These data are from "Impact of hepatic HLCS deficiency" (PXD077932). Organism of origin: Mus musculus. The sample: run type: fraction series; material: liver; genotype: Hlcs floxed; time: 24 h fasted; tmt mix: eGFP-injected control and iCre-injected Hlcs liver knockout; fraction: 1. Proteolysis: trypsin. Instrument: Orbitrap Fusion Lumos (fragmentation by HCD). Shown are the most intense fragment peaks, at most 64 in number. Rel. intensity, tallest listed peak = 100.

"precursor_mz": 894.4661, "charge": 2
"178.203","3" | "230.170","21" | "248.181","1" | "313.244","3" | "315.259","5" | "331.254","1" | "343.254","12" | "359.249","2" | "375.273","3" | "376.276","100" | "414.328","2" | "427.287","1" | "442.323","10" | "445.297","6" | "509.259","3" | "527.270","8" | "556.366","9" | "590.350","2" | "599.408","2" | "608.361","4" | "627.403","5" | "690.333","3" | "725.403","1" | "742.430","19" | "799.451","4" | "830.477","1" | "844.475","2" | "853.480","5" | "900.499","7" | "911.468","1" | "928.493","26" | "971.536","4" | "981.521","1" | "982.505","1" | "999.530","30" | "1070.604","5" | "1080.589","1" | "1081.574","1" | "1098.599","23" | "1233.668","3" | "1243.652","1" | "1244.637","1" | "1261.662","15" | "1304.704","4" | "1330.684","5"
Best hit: (+229.16)-LVNADGEAVYC(+47.98)K(+229.16) [90%]
Modified residues: a TMT 6/10/11-plex tag on the N-terminus, trioxidation on C11 and a TMT 6/10/11-plex tag on K12
Elemental formula: C71[13C]8H128N16[15N]2O26S
Labelled peaks:
tag ion	230.170
a1	315.259
b1	343.254
y1-NH3	359.249
y1	376.276
a2	414.328
b2	442.323
y2-H2O	509.259
y2	527.270
b3	556.366
a4	599.408
b4	627.403
y3	690.333
b5-NH3	725.403
b5	742.430
b6	799.451
a7	900.499
b7-NH3	911.468
b7	928.493
a8	971.536
b8-H2O	981.521
b8-NH3	982.505
b8	999.530
a9	1070.604
b9-H2O	1080.589
b9-NH3	1081.574
b9	1098.599
a10	1233.668
b10-H2O	1243.652
b10-NH3	1244.637
b10	1261.662